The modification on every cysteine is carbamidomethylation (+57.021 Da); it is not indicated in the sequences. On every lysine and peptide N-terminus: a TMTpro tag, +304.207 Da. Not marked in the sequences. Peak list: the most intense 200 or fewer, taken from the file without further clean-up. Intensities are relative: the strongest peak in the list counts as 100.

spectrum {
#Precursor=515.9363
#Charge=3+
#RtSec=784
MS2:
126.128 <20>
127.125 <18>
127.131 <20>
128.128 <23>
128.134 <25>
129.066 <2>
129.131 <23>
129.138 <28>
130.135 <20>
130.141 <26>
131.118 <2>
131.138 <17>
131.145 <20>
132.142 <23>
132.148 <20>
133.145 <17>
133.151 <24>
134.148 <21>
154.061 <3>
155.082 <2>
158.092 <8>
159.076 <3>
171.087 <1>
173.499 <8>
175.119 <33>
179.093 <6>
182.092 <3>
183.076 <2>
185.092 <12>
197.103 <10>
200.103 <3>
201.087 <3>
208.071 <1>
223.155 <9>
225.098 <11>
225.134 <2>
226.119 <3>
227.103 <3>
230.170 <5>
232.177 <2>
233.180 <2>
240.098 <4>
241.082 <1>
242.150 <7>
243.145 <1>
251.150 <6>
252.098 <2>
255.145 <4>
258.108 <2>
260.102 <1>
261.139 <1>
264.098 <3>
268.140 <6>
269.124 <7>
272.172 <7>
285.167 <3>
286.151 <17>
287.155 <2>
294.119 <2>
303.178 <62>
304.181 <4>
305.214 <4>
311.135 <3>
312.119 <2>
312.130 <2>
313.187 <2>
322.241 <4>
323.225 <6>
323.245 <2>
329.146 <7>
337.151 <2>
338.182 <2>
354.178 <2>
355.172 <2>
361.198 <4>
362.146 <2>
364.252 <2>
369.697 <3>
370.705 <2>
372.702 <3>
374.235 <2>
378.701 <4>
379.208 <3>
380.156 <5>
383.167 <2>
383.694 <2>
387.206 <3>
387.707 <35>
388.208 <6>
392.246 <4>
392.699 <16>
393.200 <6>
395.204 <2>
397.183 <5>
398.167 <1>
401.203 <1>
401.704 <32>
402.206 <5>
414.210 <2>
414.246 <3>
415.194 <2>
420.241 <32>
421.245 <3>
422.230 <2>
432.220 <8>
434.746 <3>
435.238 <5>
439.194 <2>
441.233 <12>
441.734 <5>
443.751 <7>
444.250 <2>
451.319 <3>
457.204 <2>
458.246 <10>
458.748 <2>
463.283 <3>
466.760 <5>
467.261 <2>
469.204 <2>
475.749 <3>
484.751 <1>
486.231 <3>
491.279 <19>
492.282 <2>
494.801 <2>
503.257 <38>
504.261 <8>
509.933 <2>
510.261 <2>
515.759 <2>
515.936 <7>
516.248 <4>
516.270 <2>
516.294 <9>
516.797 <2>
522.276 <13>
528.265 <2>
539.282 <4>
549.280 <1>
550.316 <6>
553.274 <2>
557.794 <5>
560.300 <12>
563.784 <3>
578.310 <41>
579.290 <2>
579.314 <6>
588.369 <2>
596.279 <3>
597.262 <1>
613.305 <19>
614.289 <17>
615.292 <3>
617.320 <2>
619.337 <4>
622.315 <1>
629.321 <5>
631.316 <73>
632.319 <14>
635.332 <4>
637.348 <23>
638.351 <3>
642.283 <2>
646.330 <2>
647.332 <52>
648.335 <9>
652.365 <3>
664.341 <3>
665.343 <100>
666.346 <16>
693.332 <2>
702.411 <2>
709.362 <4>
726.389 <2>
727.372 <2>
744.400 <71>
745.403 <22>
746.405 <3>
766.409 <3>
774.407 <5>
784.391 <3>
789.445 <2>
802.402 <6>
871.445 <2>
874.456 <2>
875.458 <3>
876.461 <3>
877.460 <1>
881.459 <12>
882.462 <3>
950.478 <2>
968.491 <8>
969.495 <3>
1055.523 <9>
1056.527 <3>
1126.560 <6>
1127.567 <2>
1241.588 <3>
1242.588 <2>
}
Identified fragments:
y1 +R: 175.119
y2 +Q: 303.178
y3 +E: 432.220
y4 +A: 503.257
y5 +Q: 631.316
y6 +L: 744.400
y6++: 372.702
y7 +H: 881.459
y7++: 441.233
y8 +S: 968.491
y8++: 484.751
y9 +S: 1055.523
y9++: 528.265
y10 +A: 1126.560
y10++: 563.784
b1 +D: 420.241
b2 +A: 491.279
b3 +S: 578.310
b4 +S: 665.343
b5 +H: 802.402
b5++: 401.704
b6++ +L: 458.246
b7++ +Q: 522.276
b8++ +A: 557.794
b9++ +E: 622.315
y1-NH3: 158.092
y2-H2O: 285.167
y2-NH3: 286.151
y3-H2O: 414.210
y3-NH3: 415.194
y4-NH3: 486.231
y5-H2O: 613.305
y5-NH3: 614.289
y6-H2O: 726.389
y6-NH3: 727.372
y8-H2O: 950.478
y8-H2O++: 475.749
b3-H2O: 560.300
b4-H2O: 647.332
b5-H2O: 784.391
b5-H2O++: 392.699
b8-NH3++: 549.280
a1: 392.246
a2: 463.283
a3: 550.316
a4: 637.348
a5: 774.407
precursor-H2O+++: 509.933
precursor-NH3+++: 510.261
precursor+++: 515.936
int AS: 159.076
int AE-H2O: 183.076
int SH-CO: 197.103
int QA: 200.103
int AE: 201.087
int HL-CO: 223.155
int SH: 225.098
int EQ-H2O: 240.098
int LQ: 242.150
int HL: 251.150
int EQ: 258.108
int SSH-H2O: 294.119
int QAE-H2O: 311.135
int SSH: 312.130
int LQA: 313.187
int QAE: 329.146
int SHL: 338.182
int HLQ: 379.208
int ASSH: 383.167
int QAEQ: 457.204
cleaved tag: 305.214
reporter: 126.128
reporter: 127.125
reporter: 127.131
reporter: 128.128
reporter: 128.134
reporter: 129.131
reporter: 129.138
reporter: 130.135
reporter: 130.141
reporter: 131.138
reporter: 131.145
reporter: 132.142
reporter: 132.148
reporter: 133.145
reporter: 133.151
reporter: 134.148
y2-NH3 isotope: 287.155
y2 isotope: 304.181
b5-H2O++ isotope: 393.200
b5++ isotope: 402.206
b1 isotope: 421.245
y7++ isotope: 441.734
b6++ isotope: 458.748
b2 isotope: 492.282
y4 isotope: 504.261
precursor+++ isotope: 516.270
b3 isotope: 579.314
y5-NH3 isotope: 615.292
y5 isotope: 632.319
a4 isotope: 638.351
b4-H2O isotope: 648.335
b4 isotope: 666.346
y6 isotope: 745.403
y6 2nd isotope: 746.405
y7 isotope: 882.462
y8 isotope: 969.495
y9 isotope: 1056.527
y10 isotope: 1127.567
Likeliest peptide: DASSHLQAEQR
Chance of being right: 99%
Lower-ranked matches: none
Formula: C57[13C]7H105N19[15N]2O23
Calculated monoisotopic mass: 1544.7868 Da
Error: +0.2 ppm
Explained intensity: 82%
Backbone bonds with an ion: 10 of 10
Neutral mass: 1544.787 Da
Order not shown by the fragments: none

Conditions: The biological source of the sample is Rattus norvegicus. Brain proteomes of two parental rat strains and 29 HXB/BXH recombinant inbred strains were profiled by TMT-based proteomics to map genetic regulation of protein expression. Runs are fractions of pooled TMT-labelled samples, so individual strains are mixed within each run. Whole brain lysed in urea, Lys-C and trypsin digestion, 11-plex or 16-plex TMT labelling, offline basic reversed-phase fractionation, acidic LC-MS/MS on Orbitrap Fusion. The sample: material: whole brain. Peptides were generated by digestion with trypsin. Recorded with HCD fragmentation (instrument: Orbitrap Fusion).